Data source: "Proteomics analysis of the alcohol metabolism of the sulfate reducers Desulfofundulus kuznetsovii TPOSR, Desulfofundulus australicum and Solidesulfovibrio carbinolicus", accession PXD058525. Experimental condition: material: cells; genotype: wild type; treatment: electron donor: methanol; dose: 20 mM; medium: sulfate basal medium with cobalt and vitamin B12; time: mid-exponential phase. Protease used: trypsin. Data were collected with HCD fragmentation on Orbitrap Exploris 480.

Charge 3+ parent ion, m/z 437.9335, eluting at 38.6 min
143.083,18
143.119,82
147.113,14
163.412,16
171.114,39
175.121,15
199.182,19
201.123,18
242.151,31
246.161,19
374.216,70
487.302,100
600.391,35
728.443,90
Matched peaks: 487.302: y4 | 728.443: y7 | 143.119: a2 | 374.216: y3 | 171.114: b2 | 600.391: y5 | 242.151: b3 | 246.161: y2 | 143.083: internal-AA | 201.123: internal-SI | 175.121: y1
Proposed peptide: GLAAASIGALLQAR
Reliability: firm
Chemical formula: C57H102N18O17
Theoretical neutral mass: 1310.7670 Da
Error: +8.9 ppm
Share of listed intensity explained: 91%
Bonds covered: 8 of 13
From protein: CTP synthase (pyrG, A0A4P6HL46)
Precursor neutral mass: 1310.779 Da
Stretches of unproven order: G1-L2, A4-I7, G8-A9